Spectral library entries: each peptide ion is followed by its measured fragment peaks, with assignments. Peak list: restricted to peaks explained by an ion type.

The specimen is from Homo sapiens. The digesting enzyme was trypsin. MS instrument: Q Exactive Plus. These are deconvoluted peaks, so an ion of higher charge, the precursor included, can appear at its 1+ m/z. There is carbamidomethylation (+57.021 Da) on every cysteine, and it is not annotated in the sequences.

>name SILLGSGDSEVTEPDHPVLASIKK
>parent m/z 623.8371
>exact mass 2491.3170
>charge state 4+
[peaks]
2179.124=90 = y21;2066.042=387 = y20;1749.937=109 = y16;1662.901=114 = y15;1533.859=491 = y14;
1434.792=999 = y13;1333.744=162 = y12;1315.736=201 = y12-H2O;1204.703=984 = y11;1186.692=79 = y11-H2O;
992.626=94 = y9;959.471=83 = b10;855.565=153 = y8;314.206=344 = b3;201.123=364 = b2;
173.128=505 = a2;147.113=87 = y1;129.102=185 = y1-H2O
END
Certainty: 0.99